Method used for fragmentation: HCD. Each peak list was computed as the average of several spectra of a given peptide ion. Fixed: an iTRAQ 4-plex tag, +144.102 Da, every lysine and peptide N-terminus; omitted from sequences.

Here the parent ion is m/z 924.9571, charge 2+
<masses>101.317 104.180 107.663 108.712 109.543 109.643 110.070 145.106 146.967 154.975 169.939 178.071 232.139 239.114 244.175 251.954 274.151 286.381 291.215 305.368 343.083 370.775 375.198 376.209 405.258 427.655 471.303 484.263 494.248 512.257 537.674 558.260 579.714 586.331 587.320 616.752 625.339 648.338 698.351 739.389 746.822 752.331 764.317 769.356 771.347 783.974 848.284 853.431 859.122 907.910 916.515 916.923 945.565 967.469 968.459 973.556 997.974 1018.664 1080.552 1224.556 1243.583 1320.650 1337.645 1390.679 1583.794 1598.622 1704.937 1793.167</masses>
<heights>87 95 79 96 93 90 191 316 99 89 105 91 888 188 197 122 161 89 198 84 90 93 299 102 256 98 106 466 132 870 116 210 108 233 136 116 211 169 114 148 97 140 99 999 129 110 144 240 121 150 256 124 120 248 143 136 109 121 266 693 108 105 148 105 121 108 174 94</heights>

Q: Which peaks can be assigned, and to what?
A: [(232.139, "y2 +GR"), (558.260, "y5 +PND"), (769.356, "y7 +PN"), (1337.645, "y12"), (274.151, "b1 +E"), (375.198, "b2 +T"), (512.257, "b3 +H"), (625.339, "b4 +I"), (739.389, "b5 +N"), (853.431, "b6 +N"), (967.469, "b7 +N"), (1080.552, "b8 +I"), (752.331, "y7-NH3"), (494.248, "b3-H2O"), (484.263, "a3"), (239.114, "TH internal"), (110.070, "imm H"), (145.106, "intact tag"), (968.459, "b7 isotope")]

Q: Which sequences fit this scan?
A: ETHINNNIPNPNDGR, 99%

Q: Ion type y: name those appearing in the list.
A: y2, y5, y7 and y12.